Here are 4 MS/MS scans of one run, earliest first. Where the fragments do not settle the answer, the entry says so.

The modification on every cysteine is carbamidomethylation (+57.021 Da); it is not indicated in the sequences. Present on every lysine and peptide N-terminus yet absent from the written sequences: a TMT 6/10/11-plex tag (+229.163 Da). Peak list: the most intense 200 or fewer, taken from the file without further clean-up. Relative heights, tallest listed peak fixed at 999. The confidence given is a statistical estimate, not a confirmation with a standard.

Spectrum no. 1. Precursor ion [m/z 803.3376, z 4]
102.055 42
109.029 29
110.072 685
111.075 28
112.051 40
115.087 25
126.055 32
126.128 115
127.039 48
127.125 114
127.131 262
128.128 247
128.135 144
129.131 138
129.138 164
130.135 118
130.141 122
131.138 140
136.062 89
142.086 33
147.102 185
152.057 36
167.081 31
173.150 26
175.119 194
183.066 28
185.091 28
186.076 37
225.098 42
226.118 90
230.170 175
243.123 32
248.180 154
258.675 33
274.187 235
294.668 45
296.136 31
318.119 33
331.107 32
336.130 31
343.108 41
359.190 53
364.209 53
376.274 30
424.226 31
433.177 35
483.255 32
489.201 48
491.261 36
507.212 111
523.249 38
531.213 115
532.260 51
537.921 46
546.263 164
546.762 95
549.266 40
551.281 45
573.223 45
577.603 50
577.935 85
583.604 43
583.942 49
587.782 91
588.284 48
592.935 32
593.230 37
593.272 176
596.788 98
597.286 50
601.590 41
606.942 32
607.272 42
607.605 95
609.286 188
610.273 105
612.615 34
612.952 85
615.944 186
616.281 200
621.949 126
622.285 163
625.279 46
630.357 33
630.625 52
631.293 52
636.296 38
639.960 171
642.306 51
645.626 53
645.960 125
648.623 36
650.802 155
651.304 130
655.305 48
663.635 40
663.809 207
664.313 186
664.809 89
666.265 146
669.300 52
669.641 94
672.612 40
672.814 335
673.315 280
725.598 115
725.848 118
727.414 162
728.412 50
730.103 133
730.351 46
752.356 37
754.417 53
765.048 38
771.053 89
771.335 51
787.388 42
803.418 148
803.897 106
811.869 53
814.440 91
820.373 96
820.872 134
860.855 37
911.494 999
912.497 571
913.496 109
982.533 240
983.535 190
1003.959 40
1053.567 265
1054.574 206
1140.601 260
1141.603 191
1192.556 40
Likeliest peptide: SRDESASETS[Phospho]T[Phospho]PS[Phospho]EHSAAPSPQVEVR
Assignment confidence: likely
Could also be: SRDESASET[Phospho]ST[Phospho]PS[Phospho]EHSAAPSPQVEVR [unlikely]
The peaks do not settle the modification site.
What each peak is (best match):
* 911.49 = y8+
* 110.07 = imm. H
* 912.50 = y8+ iso1
* 1053.57 = y10+
* 127.13 = tag reporter
* 1140.60 = y11+
* 128.13 = tag reporter
* 982.53 = y9+
* 274.19 = y2+
* 1054.57 = y10+ iso1
* 175.12 = y1+
* 1141.60 = y11+ iso1
* 983.54 = y9+ iso1
* 230.17 = tag ion
* 546.26 = b8++
* 129.14 = tag reporter
* 727.41 = y6+
* 128.14 = tag reporter
* 131.14 = tag reporter
* 129.13 = tag reporter
* 130.14 = tag reporter
* 130.14 = tag reporter
* 126.13 = tag reporter
* 127.13 = tag reporter
* 913.50 = y8+ iso2
* 596.79 = b9++
* 546.76 = b8++ iso1
* 814.44 = y7+
* 587.78 = b9-H2O++
* 359.19 = b4++
* 364.21 = y6++
* 631.29 = b10-H3PO4++
* 728.41 = y6+ iso1
* 597.29 = b9++ iso1
* 588.28 = b9-H2O++ iso1
* 294.67 = b3++
* 102.06 = imm. E
* 1192.56 = b9+
* 630.36 = y5+
* 483.26 = y9-NH3++
* 296.14 = int(HSA)
* 111.08 = imm. H iso1

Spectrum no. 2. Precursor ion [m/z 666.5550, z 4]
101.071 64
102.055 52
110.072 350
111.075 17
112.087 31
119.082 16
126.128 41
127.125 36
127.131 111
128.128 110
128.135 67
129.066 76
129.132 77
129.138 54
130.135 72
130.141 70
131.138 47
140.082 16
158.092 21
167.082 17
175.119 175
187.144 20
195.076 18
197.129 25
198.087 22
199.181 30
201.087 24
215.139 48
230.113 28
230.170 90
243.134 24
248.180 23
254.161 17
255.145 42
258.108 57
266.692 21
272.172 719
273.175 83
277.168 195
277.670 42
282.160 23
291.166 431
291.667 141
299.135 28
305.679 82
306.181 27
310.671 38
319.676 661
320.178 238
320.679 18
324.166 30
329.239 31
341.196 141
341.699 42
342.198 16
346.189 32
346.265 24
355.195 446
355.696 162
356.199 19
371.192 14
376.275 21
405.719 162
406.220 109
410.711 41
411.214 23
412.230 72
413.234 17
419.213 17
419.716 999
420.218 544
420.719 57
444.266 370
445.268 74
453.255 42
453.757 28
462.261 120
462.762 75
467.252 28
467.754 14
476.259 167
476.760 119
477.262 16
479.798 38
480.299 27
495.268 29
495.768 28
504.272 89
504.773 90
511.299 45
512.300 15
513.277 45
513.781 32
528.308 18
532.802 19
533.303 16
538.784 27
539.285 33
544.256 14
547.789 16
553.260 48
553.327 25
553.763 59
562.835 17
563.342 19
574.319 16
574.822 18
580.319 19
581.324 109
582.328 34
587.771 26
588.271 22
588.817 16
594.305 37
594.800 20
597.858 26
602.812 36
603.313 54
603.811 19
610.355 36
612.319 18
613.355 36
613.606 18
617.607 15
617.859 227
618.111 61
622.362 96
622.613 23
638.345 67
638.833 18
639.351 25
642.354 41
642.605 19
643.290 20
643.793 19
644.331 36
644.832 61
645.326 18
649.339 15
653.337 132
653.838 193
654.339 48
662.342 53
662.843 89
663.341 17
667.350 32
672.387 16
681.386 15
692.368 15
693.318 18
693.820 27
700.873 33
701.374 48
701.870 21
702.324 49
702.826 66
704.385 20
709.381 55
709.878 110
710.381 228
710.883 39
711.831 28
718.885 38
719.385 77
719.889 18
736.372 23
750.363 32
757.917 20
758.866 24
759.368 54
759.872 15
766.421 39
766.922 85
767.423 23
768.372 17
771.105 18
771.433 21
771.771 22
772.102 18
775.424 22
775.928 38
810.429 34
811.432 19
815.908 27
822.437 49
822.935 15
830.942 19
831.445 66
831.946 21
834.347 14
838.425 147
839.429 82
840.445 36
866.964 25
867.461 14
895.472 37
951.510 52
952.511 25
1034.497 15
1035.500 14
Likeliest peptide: VDHGAEIITQS[Phospho]PSRSS[Phospho]VAS[Phospho]PR
Assignment confidence: possible
Could also be: VDHGAEIITQS[Phospho]PSRS[Phospho]SVAS[Phospho]PR [unlikely]; VDHGAEIITQS[Phospho]PS[Phospho]RSSVAS[Phospho]PR [unlikely]; VDHGAEIIT[Phospho]QS[Phospho]PSRSSVAS[Phospho]PR [unlikely]
The peaks do not settle the modification site.
What each peak is (best match):
* 419.72 = b6++
* 272.17 = y2+
* 319.68 = b4++
* 420.22 = b6++ iso1
* 355.20 = b5++
* 291.17 = b3++
* 444.27 = b2+
* 110.07 = imm. H
* 320.18 = b4++ iso1
* 175.12 = y1+
* 476.26 = b7++
* 355.70 = b5++ iso1
* 838.43 = b6+
* 291.67 = b3++ iso1
* 341.20 = y3-H3PO4+
* 476.76 = b7++ iso1
* 127.13 = tag reporter
* 128.13 = tag reporter
* 581.32 = b3+
* 230.17 = tag ion
* 273.18 = y2+ iso1
* 839.43 = b6+ iso1
* 129.13 = tag reporter
* 129.07 = int(GA)
* 445.27 = b2+ iso1
* 412.23 = y4-H3PO4+
* 130.14 = tag reporter
* 130.14 = tag reporter
* 128.14 = tag reporter
* 638.35 = b4+
* 101.07 = imm. Q
* 553.76 = y10-H3PO4++ iso1
* 420.72 = b6++ iso2
* 258.11 = int(GAE)
* 709.38 = b5+
* 129.14 = tag reporter
* 102.06 = imm. E
* 951.51 = b7+
* 553.26 = y10-H3PO4++
* 215.14 = int(IT)
* 131.14 = tag reporter
* 511.30 = y5-H3PO4+
* 255.15 = y2-NH3+
* 126.13 = tag reporter
* 410.71 = b6-H2O++
* 310.67 = b4-H2O++
* 895.47 = b15-H3PO4++
* 127.13 = tag reporter
* 610.36 = a4+
* 582.33 = b3+ iso1
* 810.43 = a6+
* 346.19 = b5-H2O++
* 329.24 = b1+
* 112.09 = imm. R-NH3
* 230.11 = int(TQ)
* 467.25 = b7-H2O++
* 952.51 = b7+ iso1
* 553.33 = a3+
* 639.35 = b4+ iso1
* 197.13 = int(IT-H2O)
* 201.09 = int(AE)
* 243.13 = int(EI)
* 282.16 = b3-H2O++
* 411.21 = b6-H2O++ iso1
* 158.09 = y1-NH3+
* 187.14 = int(IT-CO)
* 356.20 = b5++ iso2
* 811.43 = a6+ iso1
* 532.80 = b8++
* 638.83 = b10-NH3++
* 320.68 = b4++ iso2
* 574.82 = b9-H2O++ iso1
* 413.23 = y4-H3PO4+ iso1
* 111.08 = imm. H iso1
* 254.16 = y2-H2O+
* 533.30 = b8++ iso1
* 477.26 = b7++ iso2
* 574.32 = b9-H2O++
* 342.20 = y3-H3PO4+ iso1
* 681.39 = a5+
* 512.30 = y5-H3PO4+ iso1
* 467.75 = b7-H2O++ iso1
* 371.19 = int(GAEI)

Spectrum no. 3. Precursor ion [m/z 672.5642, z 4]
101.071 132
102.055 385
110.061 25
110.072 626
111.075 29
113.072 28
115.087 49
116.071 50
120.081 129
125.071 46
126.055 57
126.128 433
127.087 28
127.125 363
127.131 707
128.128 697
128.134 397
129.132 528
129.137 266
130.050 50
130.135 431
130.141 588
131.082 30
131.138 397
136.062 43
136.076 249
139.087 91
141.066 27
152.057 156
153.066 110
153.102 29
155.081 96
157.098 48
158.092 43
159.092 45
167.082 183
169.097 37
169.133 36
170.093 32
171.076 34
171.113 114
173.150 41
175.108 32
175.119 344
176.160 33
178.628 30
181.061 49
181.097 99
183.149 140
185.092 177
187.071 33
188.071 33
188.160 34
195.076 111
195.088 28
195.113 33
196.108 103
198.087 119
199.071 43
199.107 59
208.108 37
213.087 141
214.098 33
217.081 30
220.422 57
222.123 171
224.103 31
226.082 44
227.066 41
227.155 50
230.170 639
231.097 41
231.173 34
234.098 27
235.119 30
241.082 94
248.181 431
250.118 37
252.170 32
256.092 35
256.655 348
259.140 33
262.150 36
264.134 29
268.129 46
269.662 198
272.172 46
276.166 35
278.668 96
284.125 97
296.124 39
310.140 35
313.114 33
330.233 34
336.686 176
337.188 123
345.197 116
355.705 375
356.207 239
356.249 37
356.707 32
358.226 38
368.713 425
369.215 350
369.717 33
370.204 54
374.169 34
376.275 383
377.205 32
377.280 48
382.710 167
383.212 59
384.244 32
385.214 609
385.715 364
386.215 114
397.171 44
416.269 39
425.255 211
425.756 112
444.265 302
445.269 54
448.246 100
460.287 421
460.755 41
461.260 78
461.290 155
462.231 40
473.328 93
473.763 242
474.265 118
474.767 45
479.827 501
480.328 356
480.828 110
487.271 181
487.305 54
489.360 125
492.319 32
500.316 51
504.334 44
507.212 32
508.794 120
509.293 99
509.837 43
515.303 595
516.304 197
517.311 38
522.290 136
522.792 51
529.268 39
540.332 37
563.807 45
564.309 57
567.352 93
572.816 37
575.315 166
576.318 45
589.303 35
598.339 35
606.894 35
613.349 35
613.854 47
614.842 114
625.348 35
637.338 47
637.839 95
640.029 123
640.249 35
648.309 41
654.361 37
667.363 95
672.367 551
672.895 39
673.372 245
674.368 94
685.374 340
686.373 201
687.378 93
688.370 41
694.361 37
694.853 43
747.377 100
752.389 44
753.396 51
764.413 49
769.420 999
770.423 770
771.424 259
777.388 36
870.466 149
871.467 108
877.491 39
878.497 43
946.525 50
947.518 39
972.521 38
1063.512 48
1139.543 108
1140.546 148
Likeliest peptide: DVATS[Phospho]PIS[Phospho]PTENNTTPPDALTR isolated at M+1
Assignment confidence: possible
Could also be: DVAT[Phospho]SPIS[Phospho]PTENNTTPPDALTR isolated at M+1 [unlikely]; DVATS[Phospho]PISPT[Phospho]ENNTTPPDALTR isolated at M+1 [unlikely]
The peaks do not settle the modification site.
What each peak is (best match):
* 769.42 = y7+
* 770.42 = y7+ iso1
* 127.13 = tag reporter
* 128.13 = tag reporter
* 230.17 = tag ion
* 385.21 = y7++
* 515.30 = b3+
* 130.14 = tag reporter
* 129.13 = tag reporter
* 126.13 = tag reporter
* 130.14 = tag reporter
* 460.29 = y4+
* 131.14 = tag reporter
* 128.13 = tag reporter
* 102.06 = imm. E
* 385.72 = y7++ iso1
* 127.13 = tag reporter
* 175.12 = y1+
* 685.37 = b5-H3PO4+
* 444.27 = b2+
* 129.14 = tag reporter
* 771.42 = y7+ iso2
* 686.37 = b5-H3PO4+ iso1
* 516.30 = b3+ iso1
* 336.69 = y6++
* 575.32 = y5+
* 461.29 = y4+ iso1
* 870.47 = y8+
* 337.19 = y6++ iso1
* 345.20 = b1+
* 386.22 = y7++ iso2
* 871.47 = y8+ iso1
* 284.13 = int(PDA)
* 687.38 = b5-H3PO4+ iso2
* 445.27 = b2+ iso1
* 487.31 = a3+
* 753.40 = y7-NH3+ iso1
* 576.32 = y5+ iso1
* 752.39 = y7-NH3+
* 158.09 = y1-NH3+
* 416.27 = a2+
* 517.31 = b3+ iso2
* 654.36 = y6-H2O+
* 310.14 = int(PPD)
* 598.34 = b4-H2O+
* 276.17 = y2+
* 231.17 = tag ion iso1
* 259.14 = y2-NH3+

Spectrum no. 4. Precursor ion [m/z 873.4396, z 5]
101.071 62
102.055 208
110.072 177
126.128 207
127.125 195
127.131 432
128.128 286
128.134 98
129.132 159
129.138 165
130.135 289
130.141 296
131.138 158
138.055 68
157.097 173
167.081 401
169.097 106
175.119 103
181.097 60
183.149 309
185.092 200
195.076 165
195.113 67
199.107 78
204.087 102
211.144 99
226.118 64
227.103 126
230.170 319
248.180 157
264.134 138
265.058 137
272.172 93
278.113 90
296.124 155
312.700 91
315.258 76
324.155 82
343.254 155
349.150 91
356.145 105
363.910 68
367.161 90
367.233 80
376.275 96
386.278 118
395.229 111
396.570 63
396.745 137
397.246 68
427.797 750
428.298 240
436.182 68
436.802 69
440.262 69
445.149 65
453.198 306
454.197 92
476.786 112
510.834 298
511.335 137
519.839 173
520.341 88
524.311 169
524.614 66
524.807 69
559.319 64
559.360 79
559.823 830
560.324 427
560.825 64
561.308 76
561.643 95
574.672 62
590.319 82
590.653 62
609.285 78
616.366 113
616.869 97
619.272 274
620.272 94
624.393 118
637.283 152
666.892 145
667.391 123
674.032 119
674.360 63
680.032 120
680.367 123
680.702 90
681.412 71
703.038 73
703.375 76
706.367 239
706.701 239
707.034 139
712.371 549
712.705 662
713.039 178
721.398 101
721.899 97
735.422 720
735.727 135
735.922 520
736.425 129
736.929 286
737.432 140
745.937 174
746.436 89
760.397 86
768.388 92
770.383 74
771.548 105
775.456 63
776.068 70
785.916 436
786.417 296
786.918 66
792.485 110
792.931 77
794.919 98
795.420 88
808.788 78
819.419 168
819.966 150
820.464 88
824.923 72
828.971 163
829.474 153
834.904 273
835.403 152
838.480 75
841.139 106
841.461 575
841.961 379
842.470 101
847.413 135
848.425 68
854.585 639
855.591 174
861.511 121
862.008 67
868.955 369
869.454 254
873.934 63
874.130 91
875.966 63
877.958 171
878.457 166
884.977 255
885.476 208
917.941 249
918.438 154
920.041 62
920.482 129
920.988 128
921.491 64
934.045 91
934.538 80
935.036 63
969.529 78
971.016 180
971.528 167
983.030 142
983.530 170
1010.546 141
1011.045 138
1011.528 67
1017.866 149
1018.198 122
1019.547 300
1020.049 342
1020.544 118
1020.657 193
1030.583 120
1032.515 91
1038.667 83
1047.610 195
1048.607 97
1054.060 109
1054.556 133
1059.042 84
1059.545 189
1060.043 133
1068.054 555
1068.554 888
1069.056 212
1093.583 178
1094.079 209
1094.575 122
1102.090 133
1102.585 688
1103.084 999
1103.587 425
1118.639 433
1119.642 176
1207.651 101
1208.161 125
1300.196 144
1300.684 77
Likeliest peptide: IAKT[Phospho]PSPPEEPS[Phospho]PLPSPTAS[Phospho]PNHTLAPASPAPVRPR
Assignment confidence: possible
Could also be: IAKT[Phospho]PSPPEEPS[Phospho]PLPS[Phospho]PTASPNHTLAPASPAPVRPR [unlikely]; IAKT[Phospho]PS[Phospho]PPEEPSPLPSPTAS[Phospho]PNHTLAPASPAPVRPR [unlikely]; IAKT[Phospho]PSPPEEPS[Phospho]PLPSPT[Phospho]ASPNHTLAPASPAPVRPR [unlikely]
The peaks do not settle the modification site.
What each peak is (best match):
* 559.82 = y11++
* 427.80 = b4-H3PO4++
* 735.42 = y14++
* 854.59 = b4-H3PO4+
* 735.92 = y14++ iso1
* 785.92 = b10-H2O++
* 1118.64 = y11+
* 127.13 = tag reporter
* 560.32 = y11++ iso1
* 230.17 = tag ion
* 453.20 = int(PPEE)
* 786.42 = b10-H2O++ iso1
* 130.14 = tag reporter
* 130.14 = tag reporter
* 128.13 = tag reporter
* 917.94 = b12-H2O++
* 428.30 = b4-H3PO4++ iso1
* 706.37 = y20+++
* 706.70 = y20+++ iso1
* 102.06 = imm. E
* 126.13 = tag reporter
* 127.13 = tag reporter
* 1047.61 = y10+
* 1059.55 = y20++ iso1
* 110.07 = imm. H
* 1119.64 = y11+ iso1
* 855.59 = b4-H3PO4+ iso1
* 745.94 = b10-H3PO4++
* 519.84 = b6-H3PO4++
* 877.96 = b12-H3PO4++
* 983.53 = b14-H3PO4++ iso1
* 524.31 = y10++
* 878.46 = b12-H3PO4++ iso1
* 129.14 = tag reporter
* 129.13 = tag reporter
* 131.14 = tag reporter
* 343.25 = b1+
* 918.44 = b12-H2O++ iso1
* 637.28 = int(PSPPEE)
* 666.89 = y13++
* 983.03 = b14-H3PO4++
* 707.03 = y20+++ iso2
* 396.75 = y7++
* 1102.09 = y22-H3PO4++
* 1060.04 = y20++ iso2
* 736.43 = y14++ iso2
* 667.39 = y13++ iso1
* 861.51 = y8-H2O+
* 1030.58 = y10-NH3+
* 386.28 = b3++
* 624.39 = y5+
* 616.37 = y12++
* 476.79 = b4++
* 395.23 = int(PLPS)
* 792.49 = y7+
* 356.15 = int(PEE)
* 771.55 = b3+
* 175.12 = y1+
* 721.40 = b9-H2O++
* 794.92 = b10++
* 128.13 = tag reporter
* 721.90 = b9-H2O++ iso1
* 616.87 = y12++ iso1
* 1048.61 = y10+ iso1
* 272.17 = y2+
* 454.20 = int(PPEE) iso1
* 312.70 = y5++
* 746.44 = b10-H3PO4++ iso1
* 520.34 = b6-H3PO4++ iso1
* 795.42 = b10++ iso1
* 1059.04 = y20++
* 1038.67 = b6-H3PO4+
* 324.16 = int(PPE)
* 315.26 = a1+
* 681.41 = b9-H3PO4++
* 440.26 = y8++
* 397.25 = y7++ iso1
* 786.92 = b10-H2O++ iso2
* 560.83 = y11++ iso2
* 775.46 = y7-NH3+

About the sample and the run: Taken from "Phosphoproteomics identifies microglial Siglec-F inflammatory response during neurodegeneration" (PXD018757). The specimen is from Mus musculus. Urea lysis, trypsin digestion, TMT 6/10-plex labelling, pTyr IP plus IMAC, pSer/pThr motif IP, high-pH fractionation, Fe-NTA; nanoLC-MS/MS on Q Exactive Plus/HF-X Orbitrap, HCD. Digestion protease: trypsin. Spectra were acquired by HCD fragmentation.